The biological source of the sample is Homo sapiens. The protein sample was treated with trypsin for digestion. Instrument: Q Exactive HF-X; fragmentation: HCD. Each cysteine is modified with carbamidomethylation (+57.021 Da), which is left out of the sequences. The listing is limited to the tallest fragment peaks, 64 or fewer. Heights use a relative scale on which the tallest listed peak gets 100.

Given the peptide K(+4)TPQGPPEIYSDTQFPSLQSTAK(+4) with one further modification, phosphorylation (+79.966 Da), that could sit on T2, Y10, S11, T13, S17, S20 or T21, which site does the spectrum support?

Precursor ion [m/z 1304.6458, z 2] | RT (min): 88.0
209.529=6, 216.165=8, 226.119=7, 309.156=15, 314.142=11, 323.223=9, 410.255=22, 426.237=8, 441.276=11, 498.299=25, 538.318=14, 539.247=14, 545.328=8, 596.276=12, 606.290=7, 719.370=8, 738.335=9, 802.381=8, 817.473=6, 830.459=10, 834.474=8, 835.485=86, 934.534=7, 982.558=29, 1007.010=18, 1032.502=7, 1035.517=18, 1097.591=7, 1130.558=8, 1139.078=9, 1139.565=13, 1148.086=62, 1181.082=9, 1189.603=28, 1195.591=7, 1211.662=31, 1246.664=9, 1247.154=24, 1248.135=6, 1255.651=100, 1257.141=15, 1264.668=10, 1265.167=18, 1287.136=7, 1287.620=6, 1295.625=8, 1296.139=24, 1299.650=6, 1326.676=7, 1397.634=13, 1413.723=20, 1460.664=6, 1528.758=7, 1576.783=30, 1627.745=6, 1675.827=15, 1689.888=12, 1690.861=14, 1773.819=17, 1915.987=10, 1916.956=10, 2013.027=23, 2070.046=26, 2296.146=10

Evidence: y21^2 at 1148.086, y14 at 1576.783 and y19 at 2070.046. Fits T2. Does not fit Y10. Ion evidence (y21^2 at 1148.086, y14 at 1576.783 and y19 at 2070.046) fits T2, not S11. Agreement with y21^2 at 1148.086, y11 at 1211.662 and y14 at 1576.783 is found for T2 but not for T13. site: T2 | peptide: K(+4)T(ph)PQGPPEIYSDTQFPSLQSTAK(+4).

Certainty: 99%
Identified fragments: b2-H3PO4 = 216.165, internal PQ = 226.119, b2 = 314.142, y3 = 323.223, y4 = 410.255, internal PSLQ = 426.237, b4-H3PO4 = 441.276, b5-H3PO4 = 498.299, y5 = 538.318, b4 = 539.247, b5 = 596.276, internal PQGPPE = 606.290, y8-H2O = 817.473, y8 = 835.485, b9-H3PO4 = 934.534, y9 = 982.558, y18^2 = 1007.010, b9 = 1032.502, y19^2 = 1035.517, b10-H3PO4 = 1097.591, y21-H2O^2 = 1139.078, y21-NH3^2 = 1139.565, y21^2 = 1148.086, y22-H3PO4^2 = 1189.603, b10 = 1195.591, y11 = 1211.662, p-H3PO4^2 = 1255.651, p-H2O^2 = 1295.625, p-NH3^2 = 1296.139, b12-H3PO4 = 1299.650, y12 = 1326.676, b12 = 1397.634, y13 = 1413.723, b14-H3PO4 = 1528.758, y14 = 1576.783, b15-H3PO4 = 1675.827, y15 = 1689.888, b15 = 1773.819, y17 = 1915.987, y18 = 2013.027, y19 = 2070.046